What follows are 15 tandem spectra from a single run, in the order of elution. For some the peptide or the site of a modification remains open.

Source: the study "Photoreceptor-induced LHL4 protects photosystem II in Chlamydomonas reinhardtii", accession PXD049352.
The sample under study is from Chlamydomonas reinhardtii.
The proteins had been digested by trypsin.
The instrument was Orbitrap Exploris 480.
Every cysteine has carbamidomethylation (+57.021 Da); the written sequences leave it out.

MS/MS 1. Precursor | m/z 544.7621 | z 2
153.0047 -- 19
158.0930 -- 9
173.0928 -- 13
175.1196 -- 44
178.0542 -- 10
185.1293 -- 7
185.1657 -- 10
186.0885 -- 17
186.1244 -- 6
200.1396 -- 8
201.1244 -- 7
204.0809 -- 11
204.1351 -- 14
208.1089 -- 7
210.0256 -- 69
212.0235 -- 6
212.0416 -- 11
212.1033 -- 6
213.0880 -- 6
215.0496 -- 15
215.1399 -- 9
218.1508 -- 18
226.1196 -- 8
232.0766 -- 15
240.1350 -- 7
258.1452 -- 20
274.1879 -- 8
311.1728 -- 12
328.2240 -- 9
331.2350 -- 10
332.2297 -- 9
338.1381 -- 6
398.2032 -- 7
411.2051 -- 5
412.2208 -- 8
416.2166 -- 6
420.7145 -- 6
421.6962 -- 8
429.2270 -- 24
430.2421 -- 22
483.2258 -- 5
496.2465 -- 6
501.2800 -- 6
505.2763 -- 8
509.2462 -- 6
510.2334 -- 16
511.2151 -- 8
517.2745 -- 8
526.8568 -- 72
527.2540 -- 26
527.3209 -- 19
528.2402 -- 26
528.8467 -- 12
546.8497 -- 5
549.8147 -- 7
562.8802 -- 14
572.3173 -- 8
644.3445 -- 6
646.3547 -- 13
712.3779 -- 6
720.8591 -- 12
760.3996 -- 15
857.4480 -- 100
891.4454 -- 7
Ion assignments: 175.1196 (y1 +R) | 274.1879 (y2 +V) | 646.3547 (y6) | 760.3996 (y7 +N) | 857.4480 (y8 +P) | 429.2270 (y8^2) | 509.2462 (y9^2 +C) | 232.0766 (b2 +AC) | 158.0930 (y1-NH3) | 420.7145 (y8-NH3^2) | 204.0809 (a2)
Best match: ACPNGSVEVR
Estimated confidence: very likely, 90%
Next best: nothing close
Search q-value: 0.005
Source protein: Nitrogen assimilation regulatory protein (CHLRE_12g512400v5, A0A2K3D2H1)
Precursor neutral mass: 1087.510 Da
Residues whose order the peaks leave open: G5-E8

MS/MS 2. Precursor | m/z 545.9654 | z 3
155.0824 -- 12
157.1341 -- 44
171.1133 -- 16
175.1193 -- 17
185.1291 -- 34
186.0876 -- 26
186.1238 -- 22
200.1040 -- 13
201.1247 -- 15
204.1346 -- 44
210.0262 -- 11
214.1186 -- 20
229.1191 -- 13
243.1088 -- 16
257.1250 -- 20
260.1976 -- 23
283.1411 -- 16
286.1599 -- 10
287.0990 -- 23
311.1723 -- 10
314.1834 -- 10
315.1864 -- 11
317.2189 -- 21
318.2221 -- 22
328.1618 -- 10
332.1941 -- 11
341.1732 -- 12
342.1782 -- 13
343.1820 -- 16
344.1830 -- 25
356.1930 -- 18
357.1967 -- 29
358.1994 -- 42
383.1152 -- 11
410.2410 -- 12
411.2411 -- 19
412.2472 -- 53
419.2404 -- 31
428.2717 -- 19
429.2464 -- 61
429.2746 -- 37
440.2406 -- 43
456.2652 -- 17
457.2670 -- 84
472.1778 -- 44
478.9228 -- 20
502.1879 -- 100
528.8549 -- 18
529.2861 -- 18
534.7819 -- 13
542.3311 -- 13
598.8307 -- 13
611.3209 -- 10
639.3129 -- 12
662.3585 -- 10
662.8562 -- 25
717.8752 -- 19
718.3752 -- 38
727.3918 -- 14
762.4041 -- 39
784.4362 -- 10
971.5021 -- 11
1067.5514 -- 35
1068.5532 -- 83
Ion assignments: nothing assigned
Best match: no peptide assigned
Precursor neutral mass: 1634.874 Da
Seems to contain ions of: IAQGAKPGEGGQLPGQK, 3+, precursor 545.97. Ions: 185.1291 (b2) | 332.1941 (y3) | 429.2464 (y4) | 542.3311 (y5) | 784.4362 (y8) | 1067.5514 (y11)

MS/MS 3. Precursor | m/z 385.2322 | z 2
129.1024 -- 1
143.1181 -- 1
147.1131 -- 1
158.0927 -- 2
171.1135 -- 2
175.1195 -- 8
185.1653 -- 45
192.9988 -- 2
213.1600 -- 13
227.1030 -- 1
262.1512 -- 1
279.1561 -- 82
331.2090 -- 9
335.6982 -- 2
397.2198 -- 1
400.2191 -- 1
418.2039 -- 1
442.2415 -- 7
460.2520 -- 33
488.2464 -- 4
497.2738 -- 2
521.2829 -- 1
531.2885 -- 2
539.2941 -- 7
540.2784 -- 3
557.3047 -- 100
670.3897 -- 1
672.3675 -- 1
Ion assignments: 175.1195 (y1 +R) | 331.2090 (y3 +GV) | 460.2520 (y4 +E) | 557.3047 (y5 +P) | 279.1561 (y5^2) | 670.3897 (y6 +L) | 335.6982 (y6^2) | 213.1600 (b2 +VL) | 158.0927 (y1-NH3) | 442.2415 (y4-H2O) | 539.2941 (y5-H2O) | 540.2784 (y5-NH3) | 185.1653 (a2) | 227.1030 (internal-PE)
Best match: VLPEGVR
Estimated confidence: very likely, 85%
Next best: something else [long shot, 15%]
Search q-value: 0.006
Precursor neutral mass: 768.450 Da
Residues whose order the peaks leave open: G5-V6

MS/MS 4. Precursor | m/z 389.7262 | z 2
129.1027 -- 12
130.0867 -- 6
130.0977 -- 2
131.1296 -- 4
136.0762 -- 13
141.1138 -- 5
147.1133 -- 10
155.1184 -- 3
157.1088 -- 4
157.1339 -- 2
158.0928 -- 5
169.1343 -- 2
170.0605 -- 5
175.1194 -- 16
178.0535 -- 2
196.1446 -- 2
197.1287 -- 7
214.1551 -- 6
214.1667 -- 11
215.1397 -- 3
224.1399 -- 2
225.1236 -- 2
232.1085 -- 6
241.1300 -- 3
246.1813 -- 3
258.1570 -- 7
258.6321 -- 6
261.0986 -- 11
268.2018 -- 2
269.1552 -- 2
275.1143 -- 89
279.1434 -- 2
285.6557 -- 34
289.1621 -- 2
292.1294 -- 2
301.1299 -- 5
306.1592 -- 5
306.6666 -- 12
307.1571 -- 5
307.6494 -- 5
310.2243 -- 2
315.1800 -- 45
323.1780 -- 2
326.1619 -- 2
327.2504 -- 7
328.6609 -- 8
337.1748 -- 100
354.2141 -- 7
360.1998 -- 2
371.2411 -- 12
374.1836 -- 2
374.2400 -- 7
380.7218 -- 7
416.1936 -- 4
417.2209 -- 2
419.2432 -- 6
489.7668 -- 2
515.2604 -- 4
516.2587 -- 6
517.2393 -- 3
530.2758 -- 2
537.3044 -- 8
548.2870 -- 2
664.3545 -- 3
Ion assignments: 147.1133 (y1 +K) | 246.1813 (y2 +V) | 374.2400 (y4 +GA) | 537.3044 (y5 +Y) | 269.1552 (y5^2) | 129.1027 (y1-H2O) | 130.0867 (y1-NH3) | 224.1399 (b2-H2O) | 225.1236 (b2-NH3) | 515.2604 (b5-H2O) | 214.1551 (a2) | 380.7218 (parent-H2O^2) | 136.0762 (imm. Y)
Best match: QLYGAVK
Estimated confidence: likely, 70%
Next best: something else [long shot, 30%]
Precursor neutral mass: 777.438 Da

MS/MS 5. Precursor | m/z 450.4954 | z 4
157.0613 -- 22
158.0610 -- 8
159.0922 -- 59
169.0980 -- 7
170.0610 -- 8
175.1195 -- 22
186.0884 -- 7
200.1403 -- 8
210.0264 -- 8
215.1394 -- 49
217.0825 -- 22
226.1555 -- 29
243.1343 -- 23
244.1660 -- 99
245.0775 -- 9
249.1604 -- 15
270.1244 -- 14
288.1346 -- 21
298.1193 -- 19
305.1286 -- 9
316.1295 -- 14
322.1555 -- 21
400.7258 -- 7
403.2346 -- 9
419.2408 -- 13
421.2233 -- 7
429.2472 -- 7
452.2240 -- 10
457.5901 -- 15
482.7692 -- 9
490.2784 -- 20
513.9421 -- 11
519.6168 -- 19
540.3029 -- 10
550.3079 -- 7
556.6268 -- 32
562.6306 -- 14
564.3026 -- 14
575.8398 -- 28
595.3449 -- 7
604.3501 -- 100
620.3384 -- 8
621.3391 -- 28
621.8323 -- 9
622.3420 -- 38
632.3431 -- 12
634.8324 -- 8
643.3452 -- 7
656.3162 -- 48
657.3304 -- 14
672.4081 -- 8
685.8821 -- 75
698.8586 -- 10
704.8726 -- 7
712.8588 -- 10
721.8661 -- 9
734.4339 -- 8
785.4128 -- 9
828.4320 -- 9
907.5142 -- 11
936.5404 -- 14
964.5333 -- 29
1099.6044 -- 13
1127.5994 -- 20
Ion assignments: nothing assigned
Best match: no confident match
Precursor neutral mass: 1797.952 Da

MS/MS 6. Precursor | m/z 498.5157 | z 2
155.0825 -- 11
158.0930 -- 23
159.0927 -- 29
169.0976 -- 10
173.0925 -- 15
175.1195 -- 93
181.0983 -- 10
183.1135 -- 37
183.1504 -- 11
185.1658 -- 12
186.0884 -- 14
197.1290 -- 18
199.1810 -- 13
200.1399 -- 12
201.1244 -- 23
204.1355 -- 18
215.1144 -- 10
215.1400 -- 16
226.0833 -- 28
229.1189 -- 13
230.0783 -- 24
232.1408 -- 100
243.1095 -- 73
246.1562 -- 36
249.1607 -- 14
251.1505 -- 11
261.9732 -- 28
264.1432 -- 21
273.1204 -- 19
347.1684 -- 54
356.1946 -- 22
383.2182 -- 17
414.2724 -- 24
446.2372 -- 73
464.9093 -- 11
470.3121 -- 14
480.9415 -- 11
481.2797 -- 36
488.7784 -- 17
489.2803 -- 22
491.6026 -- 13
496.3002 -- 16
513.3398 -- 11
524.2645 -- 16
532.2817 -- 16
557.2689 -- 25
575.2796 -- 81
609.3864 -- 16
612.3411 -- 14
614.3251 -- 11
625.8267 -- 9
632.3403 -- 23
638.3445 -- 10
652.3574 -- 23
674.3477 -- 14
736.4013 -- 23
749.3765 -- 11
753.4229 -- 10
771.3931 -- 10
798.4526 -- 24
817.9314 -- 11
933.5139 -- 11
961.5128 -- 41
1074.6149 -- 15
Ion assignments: nothing assigned
Best match: unidentified
Precursor neutral mass: 995.017 Da

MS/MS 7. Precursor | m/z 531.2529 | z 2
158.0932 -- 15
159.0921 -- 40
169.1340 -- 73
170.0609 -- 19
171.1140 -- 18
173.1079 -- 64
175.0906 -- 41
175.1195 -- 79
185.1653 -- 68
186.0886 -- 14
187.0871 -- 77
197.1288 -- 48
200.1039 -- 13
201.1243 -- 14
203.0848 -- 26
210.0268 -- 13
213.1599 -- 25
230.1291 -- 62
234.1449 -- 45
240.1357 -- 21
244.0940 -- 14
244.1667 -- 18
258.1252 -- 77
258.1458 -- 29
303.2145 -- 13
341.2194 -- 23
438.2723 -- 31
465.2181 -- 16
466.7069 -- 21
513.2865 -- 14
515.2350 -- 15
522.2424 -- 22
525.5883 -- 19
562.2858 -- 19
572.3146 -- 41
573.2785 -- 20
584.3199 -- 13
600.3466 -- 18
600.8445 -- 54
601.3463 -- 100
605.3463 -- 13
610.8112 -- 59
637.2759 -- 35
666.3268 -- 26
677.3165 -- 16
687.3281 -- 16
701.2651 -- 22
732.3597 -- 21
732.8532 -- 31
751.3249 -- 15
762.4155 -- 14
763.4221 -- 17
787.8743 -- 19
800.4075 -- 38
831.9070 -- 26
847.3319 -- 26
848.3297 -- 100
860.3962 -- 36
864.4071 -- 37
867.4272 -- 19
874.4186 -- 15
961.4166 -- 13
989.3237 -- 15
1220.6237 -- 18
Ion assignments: nothing assigned
Best match: unassigned
Precursor neutral mass: 1060.491 Da

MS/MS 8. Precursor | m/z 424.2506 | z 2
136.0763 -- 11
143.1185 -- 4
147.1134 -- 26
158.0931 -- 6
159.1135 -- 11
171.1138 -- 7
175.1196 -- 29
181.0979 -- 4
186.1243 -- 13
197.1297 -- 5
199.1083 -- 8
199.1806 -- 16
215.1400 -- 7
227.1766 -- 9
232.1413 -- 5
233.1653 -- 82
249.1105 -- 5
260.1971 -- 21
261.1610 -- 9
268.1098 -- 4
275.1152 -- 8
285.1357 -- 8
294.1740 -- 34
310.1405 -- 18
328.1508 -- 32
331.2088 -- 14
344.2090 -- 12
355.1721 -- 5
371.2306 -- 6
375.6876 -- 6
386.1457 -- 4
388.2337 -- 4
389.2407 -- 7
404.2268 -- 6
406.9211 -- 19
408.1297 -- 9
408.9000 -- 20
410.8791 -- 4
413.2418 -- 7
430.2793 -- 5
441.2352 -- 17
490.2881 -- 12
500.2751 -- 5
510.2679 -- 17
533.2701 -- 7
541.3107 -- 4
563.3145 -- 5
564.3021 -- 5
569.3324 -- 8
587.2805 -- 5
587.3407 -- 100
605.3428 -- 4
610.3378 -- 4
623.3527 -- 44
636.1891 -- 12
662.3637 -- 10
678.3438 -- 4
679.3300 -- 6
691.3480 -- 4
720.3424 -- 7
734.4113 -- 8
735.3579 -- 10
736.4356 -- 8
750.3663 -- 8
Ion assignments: 147.1134 (y1 +K) | 260.1971 (y2 +I) | 389.2407 (y3 +E) | 490.2881 (y4 +T) | 587.3407 (y5 +P) | 294.1740 (y5^2) | 734.4113 (y6 +F) | 261.1610 (b2 +LF) | 371.2306 (y3-H2O) | 569.3324 (y5-H2O) | 233.1653 (a2) | 310.1405 (internal-PTE-H2O) | 328.1508 (internal-PTE) | 441.2352 (internal-PTEI)
Best match: LFPTEIK
Estimated confidence: very likely, 95%
Next best: nothing close
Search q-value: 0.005
Source protein: Phytoene dehydrogenase (PDS, Q6J213)
Precursor neutral mass: 846.487 Da
Residues whose order the peaks leave open: none

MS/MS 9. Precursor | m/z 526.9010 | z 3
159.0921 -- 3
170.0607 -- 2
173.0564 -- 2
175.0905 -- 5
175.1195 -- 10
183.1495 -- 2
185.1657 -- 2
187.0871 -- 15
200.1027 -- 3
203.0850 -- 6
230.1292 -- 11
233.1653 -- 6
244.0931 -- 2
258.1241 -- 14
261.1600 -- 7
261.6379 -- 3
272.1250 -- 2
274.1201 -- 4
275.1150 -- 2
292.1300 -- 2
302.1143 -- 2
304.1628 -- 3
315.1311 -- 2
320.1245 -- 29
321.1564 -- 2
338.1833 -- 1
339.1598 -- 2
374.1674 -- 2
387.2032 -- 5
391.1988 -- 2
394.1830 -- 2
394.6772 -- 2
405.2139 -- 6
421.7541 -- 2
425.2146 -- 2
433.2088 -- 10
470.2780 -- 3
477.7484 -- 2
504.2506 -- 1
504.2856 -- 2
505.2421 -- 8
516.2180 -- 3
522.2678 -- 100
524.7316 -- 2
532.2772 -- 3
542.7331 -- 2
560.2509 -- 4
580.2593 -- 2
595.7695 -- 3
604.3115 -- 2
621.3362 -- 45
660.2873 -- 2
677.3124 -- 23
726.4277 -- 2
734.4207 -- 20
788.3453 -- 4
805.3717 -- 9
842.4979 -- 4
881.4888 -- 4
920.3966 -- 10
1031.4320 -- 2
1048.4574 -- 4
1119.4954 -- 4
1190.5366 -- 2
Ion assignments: nothing assigned
Best match: unidentified
Precursor neutral mass: 1577.681 Da
Seems to contain ions of: GDFLVPSYR, 2+, precursor 527.27. Ions: 173.0564 (b2) | 175.1195 (y1) | 320.1245 (b3) | 338.1833 (y2) | 425.2146 (y3) | 433.2088 (b4) | 522.2678 (y4) | 532.2772 (b5) | 621.3362 (y5) | 734.4207 (y6) | 881.4888 (y7)

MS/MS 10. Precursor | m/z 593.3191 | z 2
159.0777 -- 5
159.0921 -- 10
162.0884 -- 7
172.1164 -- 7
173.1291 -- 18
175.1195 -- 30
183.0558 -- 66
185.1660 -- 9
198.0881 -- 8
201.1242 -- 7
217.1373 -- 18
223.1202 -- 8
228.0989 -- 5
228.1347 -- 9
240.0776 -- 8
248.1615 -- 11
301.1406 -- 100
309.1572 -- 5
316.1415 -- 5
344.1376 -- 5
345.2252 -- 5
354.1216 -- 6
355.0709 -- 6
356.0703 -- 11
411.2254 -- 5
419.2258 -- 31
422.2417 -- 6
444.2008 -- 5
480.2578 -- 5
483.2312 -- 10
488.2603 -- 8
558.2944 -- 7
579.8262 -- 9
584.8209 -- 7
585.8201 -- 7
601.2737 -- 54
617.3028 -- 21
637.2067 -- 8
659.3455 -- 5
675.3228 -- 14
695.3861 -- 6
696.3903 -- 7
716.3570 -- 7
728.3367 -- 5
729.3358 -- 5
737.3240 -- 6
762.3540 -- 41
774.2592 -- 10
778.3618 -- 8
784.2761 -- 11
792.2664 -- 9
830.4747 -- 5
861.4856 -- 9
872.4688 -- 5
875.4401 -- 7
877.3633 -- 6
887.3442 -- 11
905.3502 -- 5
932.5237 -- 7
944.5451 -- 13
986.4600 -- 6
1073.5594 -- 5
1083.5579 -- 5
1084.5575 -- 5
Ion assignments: nothing assigned
Best match: no peptide assigned
Precursor neutral mass: 1184.624 Da

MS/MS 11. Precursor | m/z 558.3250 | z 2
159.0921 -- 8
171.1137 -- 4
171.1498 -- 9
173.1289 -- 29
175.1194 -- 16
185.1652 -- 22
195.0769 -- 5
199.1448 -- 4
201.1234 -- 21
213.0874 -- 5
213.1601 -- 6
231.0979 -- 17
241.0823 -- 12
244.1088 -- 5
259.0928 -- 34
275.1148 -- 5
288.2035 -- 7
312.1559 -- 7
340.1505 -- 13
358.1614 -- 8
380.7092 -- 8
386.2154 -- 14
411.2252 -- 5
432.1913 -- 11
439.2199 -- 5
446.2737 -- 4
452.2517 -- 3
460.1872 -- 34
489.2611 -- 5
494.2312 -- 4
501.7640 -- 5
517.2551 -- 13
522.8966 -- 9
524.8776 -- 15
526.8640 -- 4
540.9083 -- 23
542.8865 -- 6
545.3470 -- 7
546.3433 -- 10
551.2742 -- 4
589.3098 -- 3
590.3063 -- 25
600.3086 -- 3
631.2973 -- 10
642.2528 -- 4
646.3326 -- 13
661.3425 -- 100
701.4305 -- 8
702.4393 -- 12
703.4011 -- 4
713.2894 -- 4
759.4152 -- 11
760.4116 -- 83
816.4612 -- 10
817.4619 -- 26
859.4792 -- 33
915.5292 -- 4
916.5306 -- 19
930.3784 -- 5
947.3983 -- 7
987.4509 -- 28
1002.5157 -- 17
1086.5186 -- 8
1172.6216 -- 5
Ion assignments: 175.1194 (y1 +R) | 446.2737 (y4 +SLA) | 545.3470 (y5 +V) | 701.4305 (y7 +GV) | 816.4612 (y8 +D) | 915.5292 (y9 +V) | 201.1234 (b2 +SL) | 173.1289 (a2)
Best match: SLVDGVVSLAR
Estimated confidence: very likely, 90%
Next best: nothing close
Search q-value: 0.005
Precursor neutral mass: 1114.635 Da
Residues whose order the peaks leave open: S1-L2, G5-V6, S8-A10

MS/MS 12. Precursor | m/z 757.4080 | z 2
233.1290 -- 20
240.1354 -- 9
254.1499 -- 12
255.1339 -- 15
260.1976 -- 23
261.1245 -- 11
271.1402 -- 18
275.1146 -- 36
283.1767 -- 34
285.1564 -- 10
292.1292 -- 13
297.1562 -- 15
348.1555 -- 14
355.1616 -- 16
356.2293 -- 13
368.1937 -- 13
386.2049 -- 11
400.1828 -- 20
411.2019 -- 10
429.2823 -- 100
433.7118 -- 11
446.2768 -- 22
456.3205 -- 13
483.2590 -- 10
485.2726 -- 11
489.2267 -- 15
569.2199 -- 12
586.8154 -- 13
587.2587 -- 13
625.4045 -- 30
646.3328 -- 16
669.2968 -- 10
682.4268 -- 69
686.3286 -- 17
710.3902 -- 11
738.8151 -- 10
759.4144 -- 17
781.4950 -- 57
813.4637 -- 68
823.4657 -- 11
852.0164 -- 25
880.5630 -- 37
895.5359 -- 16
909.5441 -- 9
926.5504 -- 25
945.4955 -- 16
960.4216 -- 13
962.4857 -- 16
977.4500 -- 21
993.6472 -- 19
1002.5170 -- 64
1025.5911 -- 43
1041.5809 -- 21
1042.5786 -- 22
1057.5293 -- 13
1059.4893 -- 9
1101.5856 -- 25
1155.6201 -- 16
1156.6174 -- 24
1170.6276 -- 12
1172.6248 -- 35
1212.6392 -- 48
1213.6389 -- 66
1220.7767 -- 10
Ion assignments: nothing assigned
Best match: no confident match
Precursor neutral mass: 1512.801 Da

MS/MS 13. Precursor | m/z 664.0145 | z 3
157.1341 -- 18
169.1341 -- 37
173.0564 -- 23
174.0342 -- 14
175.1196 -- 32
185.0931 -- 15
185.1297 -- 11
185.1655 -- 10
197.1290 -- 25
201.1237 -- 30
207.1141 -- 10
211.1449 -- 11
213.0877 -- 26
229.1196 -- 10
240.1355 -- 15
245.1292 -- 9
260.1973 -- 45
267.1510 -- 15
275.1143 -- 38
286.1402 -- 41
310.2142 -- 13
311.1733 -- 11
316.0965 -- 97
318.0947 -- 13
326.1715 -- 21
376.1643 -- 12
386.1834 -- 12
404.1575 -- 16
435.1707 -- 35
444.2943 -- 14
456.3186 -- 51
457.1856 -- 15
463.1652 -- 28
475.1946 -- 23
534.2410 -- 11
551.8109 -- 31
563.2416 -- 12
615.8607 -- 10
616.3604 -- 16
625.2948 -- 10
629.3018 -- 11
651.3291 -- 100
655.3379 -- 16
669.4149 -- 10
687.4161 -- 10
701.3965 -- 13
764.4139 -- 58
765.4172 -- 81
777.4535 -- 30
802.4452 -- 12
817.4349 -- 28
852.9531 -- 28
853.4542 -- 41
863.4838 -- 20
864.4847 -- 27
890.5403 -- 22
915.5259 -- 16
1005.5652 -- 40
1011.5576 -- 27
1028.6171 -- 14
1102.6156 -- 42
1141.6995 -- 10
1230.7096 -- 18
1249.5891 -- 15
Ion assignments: nothing assigned
Best match: no reliable match
Precursor neutral mass: 1989.022 Da

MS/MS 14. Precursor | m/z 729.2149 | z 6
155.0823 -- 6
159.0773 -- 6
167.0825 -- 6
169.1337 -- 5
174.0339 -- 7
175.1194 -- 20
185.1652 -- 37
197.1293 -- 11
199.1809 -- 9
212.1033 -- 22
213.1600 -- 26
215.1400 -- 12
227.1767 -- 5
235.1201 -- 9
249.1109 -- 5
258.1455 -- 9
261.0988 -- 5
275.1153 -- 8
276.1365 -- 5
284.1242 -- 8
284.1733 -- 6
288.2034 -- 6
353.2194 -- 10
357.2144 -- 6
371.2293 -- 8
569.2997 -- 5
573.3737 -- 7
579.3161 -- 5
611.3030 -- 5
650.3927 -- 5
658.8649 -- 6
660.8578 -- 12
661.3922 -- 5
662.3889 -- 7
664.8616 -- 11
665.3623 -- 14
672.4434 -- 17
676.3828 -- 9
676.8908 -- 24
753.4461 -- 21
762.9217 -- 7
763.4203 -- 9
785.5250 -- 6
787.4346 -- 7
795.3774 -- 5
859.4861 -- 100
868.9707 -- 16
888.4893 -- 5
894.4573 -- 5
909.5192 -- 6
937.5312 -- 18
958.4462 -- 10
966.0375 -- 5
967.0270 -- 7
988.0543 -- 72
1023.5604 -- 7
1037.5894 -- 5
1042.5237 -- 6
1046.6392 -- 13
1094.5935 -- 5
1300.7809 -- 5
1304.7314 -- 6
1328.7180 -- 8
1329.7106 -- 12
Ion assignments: nothing assigned
Best match: not identified
Precursor neutral mass: 4369.246 Da

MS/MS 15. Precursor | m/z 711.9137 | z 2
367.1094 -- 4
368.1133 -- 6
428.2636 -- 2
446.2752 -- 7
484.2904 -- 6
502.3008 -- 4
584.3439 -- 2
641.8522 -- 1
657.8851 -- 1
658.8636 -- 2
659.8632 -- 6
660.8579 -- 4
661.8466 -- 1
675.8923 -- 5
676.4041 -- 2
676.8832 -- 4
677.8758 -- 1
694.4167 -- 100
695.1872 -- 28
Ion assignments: nothing assigned
Best match: unknown
Precursor neutral mass: 1421.813 Da